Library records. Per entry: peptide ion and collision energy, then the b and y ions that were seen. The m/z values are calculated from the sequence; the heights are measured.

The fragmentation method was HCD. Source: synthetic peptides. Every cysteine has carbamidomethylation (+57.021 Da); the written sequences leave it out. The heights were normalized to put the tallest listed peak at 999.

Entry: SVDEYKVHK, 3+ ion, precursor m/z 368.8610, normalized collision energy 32
(147.113,739) [y_1] (187.108,579) [b_2] (256.171,60) [y_4++] (284.172,999) [y_2] (302.135,30) [b_3]
(337.703,290) [y_5++] (383.240,659) [y_3] (402.224,150) [y_6++] (459.738,470) [y_7++] (509.272,60) [y_8++]
(511.335,460) [y_4] (674.398,639) [y_5] (803.441,110) [y_6] (918.468,160) [y_7]

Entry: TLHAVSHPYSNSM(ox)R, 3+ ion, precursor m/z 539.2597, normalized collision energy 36
(175.119,272) [y_1] (215.139,136) [b_2] (352.198,726) [b_3] (373.701,91) [b_7++] (409.186,68) [y_3]
(423.235,431) [b_4] (435.692,885) [y_7++] (522.303,250) [b_5] (523.229,182) [y_4] (547.275,227) [b_10++]
(547.738,91) [y_9++] (597.272,91) [y_10++] (609.336,318) [b_6] (610.261,931) [y_5] (632.791,295) [y_11++]
(701.320,250) [y_12++] (746.394,114) [b_7] (773.325,704) [y_6] (870.377,999) [y_7] (1007.436,23) [y_8]
(1094.468,91) [y_9] (1193.537,45) [y_10]

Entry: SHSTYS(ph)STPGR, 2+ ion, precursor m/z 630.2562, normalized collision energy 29
(175.119,60) [y_1] (225.098,999) [b_2] (312.130,180) [b_3] (329.193,250) [y_3] (413.178,60) [b_4]
(430.241,60) [y_4] (517.273,100) [y_5] (576.241,30) [b_5] (586.740,90) [y_10++] (684.271,60) [y_6]
(948.382,120) [y_8] (1035.414,360) [y_9]

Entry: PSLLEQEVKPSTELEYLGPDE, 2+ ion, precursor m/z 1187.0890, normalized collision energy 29
(185.092,80) [b_2] (263.087,70) [y_2] (298.176,120) [b_3] (360.140,789) [y_3] (411.260,100) [b_4]
(417.162,999) [y_4] (530.246,300) [y_5] (540.303,120) [b_5] (668.361,90) [b_6] (693.309,210) [y_6]
(797.404,250) [b_7] (840.938,120) [b_15++] (896.472,380) [b_8] (922.470,140) [b_16++] (1024.567,190) [b_9]
(1349.611,120) [y_12] (1477.706,60) [y_13]

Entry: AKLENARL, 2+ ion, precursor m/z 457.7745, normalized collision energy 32
(200.139,160) [b_2] (313.223,60) [b_3] (359.240,30) [y_3] (422.256,160) [y_7++] (473.283,140) [y_4]
(602.326,549) [y_5] (715.410,999) [y_6] (843.505,10) [y_7]

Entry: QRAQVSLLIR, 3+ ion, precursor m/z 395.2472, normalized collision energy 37
(175.119,749) [y_1] (178.606,30) [b_3++] (201.147,20) [y_3++] (242.635,80) [b_4++] (285.167,160) [b_2]
(288.203,390) [y_2] (356.204,440) [b_3] (401.287,859) [y_3] (484.263,999) [b_4] (514.371,569) [y_4]
(528.338,10) [y_9++] (601.403,849) [y_5] (670.363,100) [b_6] (700.472,100) [y_6] (783.447,30) [b_7]
(899.567,20) [y_8]